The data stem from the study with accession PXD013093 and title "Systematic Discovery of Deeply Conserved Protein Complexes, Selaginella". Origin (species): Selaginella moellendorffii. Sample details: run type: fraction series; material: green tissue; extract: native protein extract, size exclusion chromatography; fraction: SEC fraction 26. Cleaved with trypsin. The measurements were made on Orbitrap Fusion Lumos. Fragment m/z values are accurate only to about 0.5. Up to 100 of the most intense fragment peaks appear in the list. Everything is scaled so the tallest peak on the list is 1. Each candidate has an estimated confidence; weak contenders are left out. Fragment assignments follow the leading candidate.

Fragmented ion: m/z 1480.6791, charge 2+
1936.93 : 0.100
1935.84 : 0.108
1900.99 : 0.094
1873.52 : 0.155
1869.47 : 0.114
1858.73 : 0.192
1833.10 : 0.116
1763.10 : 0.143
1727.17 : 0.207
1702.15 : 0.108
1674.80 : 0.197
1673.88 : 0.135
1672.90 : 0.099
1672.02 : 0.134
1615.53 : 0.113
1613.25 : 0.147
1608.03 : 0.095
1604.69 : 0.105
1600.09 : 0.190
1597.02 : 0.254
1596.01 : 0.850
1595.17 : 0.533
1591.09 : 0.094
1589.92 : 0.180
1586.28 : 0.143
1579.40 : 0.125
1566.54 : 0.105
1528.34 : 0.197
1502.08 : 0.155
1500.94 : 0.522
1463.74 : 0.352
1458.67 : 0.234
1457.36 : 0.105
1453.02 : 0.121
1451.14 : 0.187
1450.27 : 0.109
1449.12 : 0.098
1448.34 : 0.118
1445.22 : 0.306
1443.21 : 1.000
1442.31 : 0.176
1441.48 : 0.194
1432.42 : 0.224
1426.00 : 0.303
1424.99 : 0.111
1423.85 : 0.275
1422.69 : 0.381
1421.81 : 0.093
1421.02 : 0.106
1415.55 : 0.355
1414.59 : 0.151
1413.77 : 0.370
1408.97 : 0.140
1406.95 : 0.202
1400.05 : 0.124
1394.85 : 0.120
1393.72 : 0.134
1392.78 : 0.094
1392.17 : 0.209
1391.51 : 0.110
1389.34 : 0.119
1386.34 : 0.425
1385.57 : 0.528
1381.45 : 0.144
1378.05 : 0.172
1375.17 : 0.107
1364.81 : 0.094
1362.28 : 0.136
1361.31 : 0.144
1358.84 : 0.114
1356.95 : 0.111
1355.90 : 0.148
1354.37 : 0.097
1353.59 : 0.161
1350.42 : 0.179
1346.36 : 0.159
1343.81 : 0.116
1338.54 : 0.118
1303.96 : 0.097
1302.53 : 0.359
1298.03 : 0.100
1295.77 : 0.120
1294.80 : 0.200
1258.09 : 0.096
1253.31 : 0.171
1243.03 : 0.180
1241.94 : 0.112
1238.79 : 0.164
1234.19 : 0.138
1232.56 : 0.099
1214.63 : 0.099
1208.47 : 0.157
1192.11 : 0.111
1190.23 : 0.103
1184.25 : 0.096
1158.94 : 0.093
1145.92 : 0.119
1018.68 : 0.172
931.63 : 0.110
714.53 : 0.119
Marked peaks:
m/z 931.63: y8
m/z 1018.68: y9
m/z 1353.59: y12
m/z 1500.94: y13
m/z 1302.53: y23^2
m/z 1232.56: a11
m/z 1502.08: y13 13C
Top hit: [-17.0265]-QFVSTWLGNEDTVFDGYSNALEGWNK, 90%
Modified residues: cyclisation to pyroglutamate on the N-terminus
Calculated mass: 2959.3301 Da
Precursor error: +4.6 ppm
Intensity explained: 9%
Bonds covered: 5 of 25
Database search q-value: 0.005
Taxon: Selaginella moellendorffii